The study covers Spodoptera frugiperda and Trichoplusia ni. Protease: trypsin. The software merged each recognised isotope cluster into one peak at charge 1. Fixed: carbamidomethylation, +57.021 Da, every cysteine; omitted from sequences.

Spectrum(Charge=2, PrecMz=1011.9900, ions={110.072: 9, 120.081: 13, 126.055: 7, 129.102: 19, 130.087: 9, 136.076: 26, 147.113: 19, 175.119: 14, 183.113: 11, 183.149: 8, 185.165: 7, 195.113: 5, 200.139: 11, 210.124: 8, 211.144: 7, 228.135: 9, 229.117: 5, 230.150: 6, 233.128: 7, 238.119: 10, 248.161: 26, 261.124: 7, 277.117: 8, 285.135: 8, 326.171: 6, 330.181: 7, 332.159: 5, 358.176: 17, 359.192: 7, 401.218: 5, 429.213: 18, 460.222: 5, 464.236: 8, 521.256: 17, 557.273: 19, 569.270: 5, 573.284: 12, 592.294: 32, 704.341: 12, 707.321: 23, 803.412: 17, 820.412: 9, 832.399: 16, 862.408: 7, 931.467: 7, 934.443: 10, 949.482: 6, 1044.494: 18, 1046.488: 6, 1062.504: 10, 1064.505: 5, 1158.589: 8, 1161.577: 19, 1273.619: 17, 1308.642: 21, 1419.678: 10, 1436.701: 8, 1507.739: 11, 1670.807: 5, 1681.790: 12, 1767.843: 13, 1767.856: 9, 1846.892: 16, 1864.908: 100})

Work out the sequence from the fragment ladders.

Since the precursor at m/z 1011.9900 has charge 2+, its neutral mass is 2021.965 Da.

From the C-terminus, the y series, with water plus one proton (19.018) as its origin:
y1 147.113: +128.095 = K
y2 248.161: +101.048 = T
y4 464.236: +216.075 = tentatively D + T, or E + S, order unknown
y5 521.256: +57.020 = G
y6 592.294: +71.038 = A
y7 707.321: +115.027 = D
y8 820.412: +113.091 = L/I
y9 934.443: +114.031 = N
y10 1062.504: +128.061 = Q
y11 1161.577: +99.073 = V
y12 1308.642: +147.065 = F
y13 1436.701: +128.059 = Q
y14 1507.739: +71.038 = A
y15 1670.807: +163.068 = Y
y16 1767.856: +97.049 = P
y17 1864.908: +97.052 = P
The gap from the last y ion to the whole peptide (MH+) is 158.06, which corresponds to tentatively A + S, or G + T, order unknown

Partial sequence: <gap 158.06>PPYAQFVQNLDAG<gap 216.075>TK. I and L are not distinguished.

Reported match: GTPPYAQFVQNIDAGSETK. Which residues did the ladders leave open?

Gap 158.06 -> GT (158.069)
Gap 216.075 -> SE (216.075)
Peptide mass: 2021.969 Da (calculated).

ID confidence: 99%
Fragment assignments: [(120.081, "F immonium"), (129.102, "y1-H2O"), (130.087, "y1-NH3"), (136.076, "Y immonium"), (147.113, "y1"), (195.113, "int PP"), (228.135, "a3"), (229.117, "int ID"), (230.150, "y2-H2O"), (233.128, "int PY-CO"), (238.119, "b3-H2O"), (248.161, "y2"), (261.124, "int PY"), (332.159, "int PYA"), (358.176, "int PPY"), (359.192, "y3-H2O"), (429.213, "int PPYA"), (460.222, "int PYAQ"), (464.236, "y4"), (521.256, "y5"), (557.273, "int PPYAQ"), (569.270, "b6-H2O"), (592.294, "y6"), (704.341, "int PPYAQF"), (707.321, "y7"), (820.412, "y8"), (862.408, "b8"), (934.443, "y9"), (1044.494, "y10-H2O"), (1062.504, "y10"), (1161.577, "y11"), (1308.642, "y12"), (1419.678, "y13-NH3"), (1436.701, "y13"), (1507.739, "y14"), (1670.807, "y15"), (1767.856, "y16"), (1846.892, "y17-H2O"), (1864.908, "y17")]